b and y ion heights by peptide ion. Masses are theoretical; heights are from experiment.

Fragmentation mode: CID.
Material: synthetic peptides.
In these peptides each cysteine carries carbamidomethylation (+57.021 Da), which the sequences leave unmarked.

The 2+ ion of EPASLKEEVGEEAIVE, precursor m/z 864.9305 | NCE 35
247.1288	3	y2
298.1397	1	b3
360.2129	3	y3
385.1718	2	b4
431.2500	3	y4
492.2558	1	b9(2+)
498.2558	4	b5
520.7666	1	b10(2+)
560.2926	5	y5
585.2878	2	b11(2+)
626.3508	7	b6
649.8091	5	b12(2+)
685.3277	63	b13(2+)
689.3352	3	y6
716.3643	3	y13(2+)
741.8698	100	b14(2+)
746.3567	11	y7
755.3934	7	b7
791.4039	82	b15(2+)
800.4092	7	y15(2+)
845.4251	6	y8
884.4360	8	b8
974.4677	3	y9
983.5044	27	b9
1040.5259	6	b10
1103.5103	5	y10
1169.5685	15	b11
1231.6052	6	y11
1298.6111	7	b12
1344.6893	1	y12
1369.6482	12	b13
1431.7213	3	y13
1482.7322	15	b14
1502.7584	1	y14
1581.8007	1	b15

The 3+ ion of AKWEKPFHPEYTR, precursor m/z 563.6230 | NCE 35
175.1190	1	y1
200.1394	6	b2
220.1186	1	y3(2+)
258.1343	1	b4(2+)
276.1666	1	y2
322.1818	1	b5(2+)
333.1663	10	y5(2+)
370.7081	1	b6(2+)
386.2187	5	b3
401.6957	2	y6(2+)
439.2299	4	y3
444.2423	2	b7(2+)
512.7718	9	b8(2+)
515.2612	4	b4
523.7563	9	y8(2+)
568.2725	2	y4
587.8038	20	y9(2+)
625.8195	1	b10(2+)
643.3562	9	b5
652.3251	14	y10(2+)
665.3253	31	y5
707.3511	1	b11(2+)
740.4090	1	b6
745.3647	100	y11(2+)
757.8750	1	b12(2+)
802.3842	3	y6
809.4122	1	y12(2+)
887.4774	1	b7
949.4526	1	y7
1024.5363	6	b8
1046.5054	9	y8
1174.6003	1	y9
1303.6429	1	y10

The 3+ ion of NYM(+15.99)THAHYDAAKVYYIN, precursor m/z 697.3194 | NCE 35
246.1448	3	y2
278.1135	2	b2
332.1314	1	b5(2+)
400.2211	8	y6(2+)
409.2082	5	y3
425.1489	4	b3
436.1794	8	b7(2+)
471.2582	9	y8(2+)
517.7111	8	b8(2+)
526.1966	5	b4
572.2715	4	y4
575.2245	22	b9(2+)
610.3033	15	y10(2+)
610.7431	15	b10(2+)
646.2617	10	b11(2+)
663.2555	34	b5
671.3399	12	y5
678.8328	10	y11(2+)
710.3091	4	b12(2+)
714.3513	4	y12(2+)
734.2927	4	b6
759.8433	5	b13(2+)
782.8808	4	y13(2+)
799.4349	4	y6
833.4046	10	y14(2+)
841.3750	13	b14(2+)
870.4720	6	y7
871.3516	9	b7
906.9223	10	y15(2+)
922.9067	29	b15(2+)
941.5091	5	y8
979.4487	100	b16(2+)
988.4540	2	y16(2+)
1034.4149	2	b8
1056.5360	4	y9
1149.4418	4	b9
1219.5994	1	y10
1220.4789	2	b10
1291.5160	3	b11
1681.7428	1	b14